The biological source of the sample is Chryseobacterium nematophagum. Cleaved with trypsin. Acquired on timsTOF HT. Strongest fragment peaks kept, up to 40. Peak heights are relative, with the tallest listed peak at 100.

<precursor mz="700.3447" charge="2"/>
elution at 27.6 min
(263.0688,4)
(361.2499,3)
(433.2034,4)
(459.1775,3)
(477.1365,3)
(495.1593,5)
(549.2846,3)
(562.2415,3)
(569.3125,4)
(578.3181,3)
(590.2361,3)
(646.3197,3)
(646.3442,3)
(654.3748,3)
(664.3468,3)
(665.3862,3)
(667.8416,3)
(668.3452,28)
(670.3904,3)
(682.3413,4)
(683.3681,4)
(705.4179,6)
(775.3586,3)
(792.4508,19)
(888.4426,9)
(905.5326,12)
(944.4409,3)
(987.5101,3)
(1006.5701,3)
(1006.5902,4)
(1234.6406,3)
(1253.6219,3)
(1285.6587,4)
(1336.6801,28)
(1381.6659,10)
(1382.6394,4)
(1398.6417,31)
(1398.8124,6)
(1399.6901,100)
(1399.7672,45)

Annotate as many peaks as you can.
ion	m/z
b2	263.0688
y3	361.2499
b4	495.1593
b10-NH3^2+	562.2415
y10^2+	569.3125
b5-H2O	590.2361
precursor-CH4SO^2+	668.3452
y6	705.4179
y7	792.4508
y8	905.5326
y9	1006.5701
precursor	1399.6901

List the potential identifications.
DM[Oxidation]MTISSKETLK, very high, 98%
Probably mixed in: VEGQVINVEGNDK (2+), giving y4 433.2034, y7 775.3586, y8 888.4426, y9 987.5101